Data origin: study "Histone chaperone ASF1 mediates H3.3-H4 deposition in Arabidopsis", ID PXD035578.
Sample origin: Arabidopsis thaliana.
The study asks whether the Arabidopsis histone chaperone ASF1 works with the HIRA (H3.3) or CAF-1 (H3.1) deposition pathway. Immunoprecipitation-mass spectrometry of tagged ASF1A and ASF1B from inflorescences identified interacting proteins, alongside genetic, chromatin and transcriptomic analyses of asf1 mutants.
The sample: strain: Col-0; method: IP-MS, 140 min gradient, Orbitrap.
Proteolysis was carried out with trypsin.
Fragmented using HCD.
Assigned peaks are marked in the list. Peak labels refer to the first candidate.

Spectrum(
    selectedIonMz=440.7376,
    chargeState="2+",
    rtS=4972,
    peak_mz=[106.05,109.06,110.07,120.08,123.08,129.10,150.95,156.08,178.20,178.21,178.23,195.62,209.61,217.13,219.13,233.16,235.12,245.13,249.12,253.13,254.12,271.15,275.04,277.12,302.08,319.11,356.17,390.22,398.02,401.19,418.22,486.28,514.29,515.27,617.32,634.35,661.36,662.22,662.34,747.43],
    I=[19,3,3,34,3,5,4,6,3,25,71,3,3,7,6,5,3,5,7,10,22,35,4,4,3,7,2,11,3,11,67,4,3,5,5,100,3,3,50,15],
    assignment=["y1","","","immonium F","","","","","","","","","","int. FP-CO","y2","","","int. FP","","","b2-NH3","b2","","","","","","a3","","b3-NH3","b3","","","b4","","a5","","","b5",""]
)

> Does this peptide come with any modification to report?
No, none.

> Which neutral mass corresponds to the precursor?
879.461 Da, the result of (m/z minus 1.00728) times 2.

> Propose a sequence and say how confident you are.
1. NRFPFLS: good

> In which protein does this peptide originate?
Tapetal oleosin GRP-17 (GRP17, Q9LY09), residues 22 to 28; it is shared, with other genes numbering 4.

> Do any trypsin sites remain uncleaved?
1, after R2.

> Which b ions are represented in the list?
b2, b3, b4 and b5.

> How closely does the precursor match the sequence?
Since the calculated m/z is 440.7374, the error works out to +0.4 ppm.